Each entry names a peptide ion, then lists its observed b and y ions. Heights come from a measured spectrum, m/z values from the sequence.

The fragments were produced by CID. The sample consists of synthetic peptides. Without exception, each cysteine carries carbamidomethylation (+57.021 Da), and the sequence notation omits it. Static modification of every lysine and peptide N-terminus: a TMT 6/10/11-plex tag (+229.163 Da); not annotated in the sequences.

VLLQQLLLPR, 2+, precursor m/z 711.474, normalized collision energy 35
BEGIN PEAKS
272.172=21.0% "y2"
329.239=46.0% "b1"
385.256=19.0% "y3"
442.323=46.0% "b2"
498.340=14.0% "y4"
555.407=39.0% "b3"
611.424=13.0% "y5"
683.465=23.0% "b4"
739.482=19.0% "y6"
811.524=36.0% "b5"
867.541=42.0% "y7"
924.608=39.0% "b6"
980.625=50.0% "y8"
1037.692=57.0% "b7"
1093.709=100.0% "y9"
1150.776=42.0% "b8"
1247.829=3.0% "b9"
END PEAKS

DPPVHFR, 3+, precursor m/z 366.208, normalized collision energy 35
BEGIN PEAKS
230.127=2.0% "y3++"
322.187=2.0% "y2"
328.187=4.0% "y5++"
345.197=42.0% "b1"
376.714=100.0% "y6++"
442.250=3.0% "b2"
459.246=4.0% "y3"
558.315=1.0% "y4"
638.371=1.0% "b4"
655.367=3.0% "y5"
END PEAKS

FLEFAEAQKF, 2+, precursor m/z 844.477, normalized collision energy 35
BEGIN PEAKS
377.239=49.0% "b1"
490.323=38.0% "b2"
523.344=35.0% "y2"
619.365=100.0% "b3"
651.403=27.0% "y3"
722.440=77.0% "y4"
761.937=100.0% "b9++"
766.434=73.0% "b4"
837.471=15.0% "b5"
851.482=22.0% "y5"
922.520=60.0% "y6"
966.513=69.0% "b6"
1037.551=33.0% "b7"
1069.588=87.0% "y7"
1165.609=28.0% "b8"
1198.631=47.0% "y8"
1311.715=47.0% "y9"
END PEAKS

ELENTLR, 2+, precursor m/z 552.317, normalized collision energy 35
BEGIN PEAKS
175.119=29.0% "y1"
288.203=9.0% "y2"
359.213=41.0% "b1"
389.251=6.0% "y3"
472.297=33.0% "b2"
503.294=75.0% "y4"
601.339=94.0% "b3"
632.336=17.0% "y5"
715.382=47.0% "b4"
745.420=58.0% "y6"
816.430=100.0% "b5"
929.514=65.0% "b6"
END PEAKS

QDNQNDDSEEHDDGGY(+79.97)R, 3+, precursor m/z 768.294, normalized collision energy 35
BEGIN PEAKS
324.113=1.0% "y5++"
358.229=16.0% "b1"
418.149=2.0% "y2"
450.156=28.0% "y7++"
473.256=35.0% "b2"
475.170=3.0% "y3"
514.677=8.0% "y8++"
532.192=98.0% "y4"
579.198=5.0% "y9++"
587.299=11.0% "b3"
622.714=51.0% "y10++"
647.219=66.0% "y5"
680.228=50.0% "y11++"
715.357=56.0% "b4"
737.741=69.0% "y12++"
762.245=15.0% "y6"
828.832=59.0% "b12++"
829.400=26.0% "b5"
886.346=100.0% "b13++"
899.304=15.0% "y7"
914.856=3.0% "b14++"
915.814=16.0% "y15++"
943.367=3.0% "b15++"
944.427=20.0% "b6"
973.327=1.0% "y16++"
1028.347=4.0% "y8"
1059.454=52.0% "b7"
1064.882=5.0% "b16++"
1146.486=4.0% "b8"
1157.390=1.0% "y9"
1244.422=3.0% "y10"
1275.529=20.0% "b9"
1404.571=14.0% "b10"
END PEAKS

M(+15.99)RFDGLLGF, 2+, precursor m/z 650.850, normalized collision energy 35
BEGIN PEAKS
223.108=9.0% "y2"
336.192=12.0% "y3"
377.206=4.0% "b1"
398.205=100.0% "b4++"
426.715=5.0% "b5++"
449.276=2.0% "y4"
462.751=3.0% "y8++"
483.257=23.0% "b6++"
506.297=12.0% "y5"
533.307=5.0% "b2"
539.799=85.0% "b7++"
568.310=80.0% "b8++"
680.375=3.0% "b3"
768.393=2.0% "y7"
795.402=36.0% "b4"
852.424=3.0% "b5"
924.494=6.0% "y8"
965.508=13.0% "b6"
1078.592=9.0% "b7"
1135.613=2.0% "b8"
END PEAKS

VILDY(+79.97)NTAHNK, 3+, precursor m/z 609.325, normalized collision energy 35
BEGIN PEAKS
188.642=1.0% "y1++"
314.192=61.0% "y3++"
329.239=13.0% "b1"
349.711=18.0% "y4++"
376.276=42.0% "y1"
400.235=13.0% "y5++"
442.323=19.0% "b2"
490.319=100.0% "y2"
555.407=51.0% "b3"
578.771=81.0% "y7++"
627.378=62.0% "y3"
636.285=5.0% "y8++"
668.829=29.0% "b9++"
670.434=68.0% "b4"
692.827=27.0% "y9++"
698.415=15.0% "y4"
725.850=15.0% "b10++"
749.369=16.0% "y10++"
799.462=12.0% "y5"
913.505=10.0% "y6"
1027.506=12.0% "b6"
1128.554=6.0% "b7"
1156.535=3.0% "y7"
1199.591=16.0% "b8"
END PEAKS

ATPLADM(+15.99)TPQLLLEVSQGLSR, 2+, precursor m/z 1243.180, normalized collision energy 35
BEGIN PEAKS
402.255=20.0% "b2"
612.392=20.0% "b4"
647.347=20.0% "y6"
683.429=20.0% "b5"
746.416=30.0% "y7"
798.456=100.0% "b6"
875.458=20.0% "y8"
988.542=30.0% "y9"
1042.556=10.0% "y19++"
1046.539=20.0% "b8"
1093.080=10.0% "y20++"
1101.626=20.0% "y10"
1214.710=20.0% "y11"
1439.822=80.0% "y13"
1497.818=10.0% "b12"
1540.869=20.0% "y14"
1610.902=10.0% "b13"
1687.905=50.0% "y15"
1739.945=20.0% "b14"
1802.932=10.0% "y16"
1839.014=10.0% "b15"
END PEAKS

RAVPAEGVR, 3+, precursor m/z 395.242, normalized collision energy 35
BEGIN PEAKS
175.119=32.0% "y1"
193.639=22.0% "b1++"
229.158=25.0% "b2++"
230.629=4.0% "y4++"
266.148=2.0% "y5++"
274.187=2.0% "y2"
278.692=19.0% "b3++"
314.674=56.0% "y6++"
327.218=11.0% "b4++"
331.209=48.0% "y3"
362.737=18.0% "b5++"
364.208=5.0% "y7++"
399.727=1.0% "y8++"
427.258=63.0% "b6++"
455.769=100.0% "b7++"
457.308=17.0% "b2"
460.251=30.0% "y4"
505.303=65.0% "b8++"
531.289=23.0% "y5"
556.377=8.0% "b3"
628.341=48.0% "y6"
724.467=2.0% "b5"
727.410=5.0% "y7"
798.447=3.0% "y8"
910.531=14.0% "b7"
END PEAKS